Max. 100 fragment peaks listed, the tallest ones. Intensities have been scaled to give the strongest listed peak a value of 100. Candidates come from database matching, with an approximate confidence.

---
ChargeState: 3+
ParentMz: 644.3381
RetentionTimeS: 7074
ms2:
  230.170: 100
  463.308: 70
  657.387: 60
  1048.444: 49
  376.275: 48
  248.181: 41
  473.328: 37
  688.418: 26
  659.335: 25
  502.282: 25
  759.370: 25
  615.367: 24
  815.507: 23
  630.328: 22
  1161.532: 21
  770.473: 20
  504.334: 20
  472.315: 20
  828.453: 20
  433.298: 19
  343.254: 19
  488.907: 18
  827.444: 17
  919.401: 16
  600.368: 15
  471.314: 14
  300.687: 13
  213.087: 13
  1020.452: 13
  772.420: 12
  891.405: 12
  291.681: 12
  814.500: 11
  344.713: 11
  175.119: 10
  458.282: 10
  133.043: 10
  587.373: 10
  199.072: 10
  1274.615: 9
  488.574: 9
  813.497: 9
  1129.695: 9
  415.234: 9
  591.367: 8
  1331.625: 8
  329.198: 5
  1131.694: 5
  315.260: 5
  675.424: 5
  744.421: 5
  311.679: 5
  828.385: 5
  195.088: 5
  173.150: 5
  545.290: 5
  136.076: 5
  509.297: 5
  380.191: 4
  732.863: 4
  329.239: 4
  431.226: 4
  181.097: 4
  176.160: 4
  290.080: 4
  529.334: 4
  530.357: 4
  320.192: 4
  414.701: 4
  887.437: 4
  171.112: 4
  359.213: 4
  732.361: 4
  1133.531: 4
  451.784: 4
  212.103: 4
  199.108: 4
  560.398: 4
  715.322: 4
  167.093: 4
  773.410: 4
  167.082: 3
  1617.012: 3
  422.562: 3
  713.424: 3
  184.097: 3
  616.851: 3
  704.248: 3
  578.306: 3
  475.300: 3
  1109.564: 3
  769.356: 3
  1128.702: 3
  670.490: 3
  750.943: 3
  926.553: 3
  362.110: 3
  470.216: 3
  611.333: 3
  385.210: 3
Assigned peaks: y1 (376.275) | y2 (463.308) | y3 (600.368) | y3^2+ (300.687) | y4 (657.387) | y4^2+ (329.198) | y5 (770.473) | b1 (458.282) | b3 (630.328) | b4 (759.370) | b4^2+ (380.191) | b5 (919.401) | b6 (1048.444) | b7 (1161.532) | b8 (1274.615) | b9 (1331.625) | y3-H2O^2+ (291.681) | y4-H2O^2+ (320.192) | y8-NH3^2+ (578.306) | b11-H2O^2+ (769.356) | a5 (891.405) | a6 (1020.452) | a7 (1133.531) | imm C(cam) (133.043) | whole tag (230.170)
Shortlist: {"[+229.1629]-K[+100.0160]GDEC[+57.0215]ELLGHSK[+229.1629]": "90%"}
Modified residues: a TMT 6/10/11-plex tag on the N-terminus, succinylation on K1, carbamidomethylation on C5 and a TMT 6/10/11-plex tag on K12
Explained intensity: 46%
Protein match: Elongation factor Tu, mitochondrial (TUFM, P49411)
Location: 289-300
Species: Homo sapiens
Precursor neutral mass: 1929.992 Da

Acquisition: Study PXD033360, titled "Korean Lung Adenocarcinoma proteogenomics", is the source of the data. The specimen is from Homo sapiens. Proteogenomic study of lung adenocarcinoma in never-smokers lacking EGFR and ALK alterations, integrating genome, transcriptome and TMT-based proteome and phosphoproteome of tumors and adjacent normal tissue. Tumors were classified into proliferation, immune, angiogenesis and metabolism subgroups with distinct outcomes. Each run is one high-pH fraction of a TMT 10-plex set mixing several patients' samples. Sample conditions: material: lung tissue; clinical group: never-smoker lung adenocarcinoma without EGFR or ALK alteration; extract: tryptic peptides, high-pH reversed-phase fraction, global proteome; fraction: 14. Peptides were produced with trypsin as the protease. Instrument: Q Exactive, HCD.